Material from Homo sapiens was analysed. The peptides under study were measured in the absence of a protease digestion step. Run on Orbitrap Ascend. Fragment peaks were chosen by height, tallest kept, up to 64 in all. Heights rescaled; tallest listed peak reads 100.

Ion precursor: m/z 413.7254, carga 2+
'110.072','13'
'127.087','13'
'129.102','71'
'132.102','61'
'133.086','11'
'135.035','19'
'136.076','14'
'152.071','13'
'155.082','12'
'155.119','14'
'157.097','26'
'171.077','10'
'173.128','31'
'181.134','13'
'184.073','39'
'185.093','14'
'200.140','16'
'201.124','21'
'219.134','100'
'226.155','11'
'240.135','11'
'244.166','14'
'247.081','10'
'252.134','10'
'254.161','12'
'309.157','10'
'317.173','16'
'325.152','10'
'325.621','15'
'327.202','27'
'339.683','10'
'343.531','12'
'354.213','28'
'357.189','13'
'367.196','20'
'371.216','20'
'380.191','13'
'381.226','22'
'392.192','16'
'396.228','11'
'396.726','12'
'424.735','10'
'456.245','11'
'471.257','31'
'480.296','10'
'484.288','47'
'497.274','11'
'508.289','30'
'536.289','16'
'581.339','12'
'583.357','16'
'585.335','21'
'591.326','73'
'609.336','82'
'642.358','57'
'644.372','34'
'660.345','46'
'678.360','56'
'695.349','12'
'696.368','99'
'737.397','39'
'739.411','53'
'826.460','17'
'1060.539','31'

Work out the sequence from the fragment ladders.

With a charge of 2+, the precursor at m/z 413.7254 amounts to 825.436 Da as a neutral molecule.

The y-ion series, read from the C-terminus, with a start of 19.018 (water plus a proton):
y1 132.102: +113.084 = L/I
y2 219.134: +87.032 = S
y4 484.288: +265.154 = a gap consistent with H + K
y6 642.358: +158.070 = a gap consistent with A + S, or G + T
y7 739.411: +97.053 = P
From the final y ion to the full peptide (MH+): 87.03 = S

We read the b series from the N-terminus, starting from a proton (1.007):
b2 185.093: +184.086 = a gap consistent with P + S
b ion 471.257: +286.164 = a gap that this step does not resolve
b ion 695.349: +224.092 = a gap consistent with H + S
The whole peptide (MH+ - H2O) lies 113.08 above the last b ion, matching L/I

The complement of y 484.288 lies 128.09 from b 471.257: K
The complement of y 219.134 lies 137.06 from b 471.257: H

Putting the steps together: SP<gap 158.070>KHSL. This is not a full sequence. Mass does not tell L from I, so L stands for either.

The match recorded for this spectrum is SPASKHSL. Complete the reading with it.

The gap of 158.070 is AS, calculated 158.069.
Total: 825.434 Da calculated, 825.436 Da from the precursor.

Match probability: 99%
Fragment annotation:
110.072: imm(H)
132.102: y1
157.097: a2
185.093: b2
201.124: y2-H2O
219.134: y2
325.152: b4-H2O
471.257: b5
484.288: y4
642.358: y6
695.349: b7
739.411: y7
Probable second peptide in the scan: KAGPPGTSL (2+), giving b2 200.140, b4 354.213, b6 508.289, b7 609.336, b8 696.368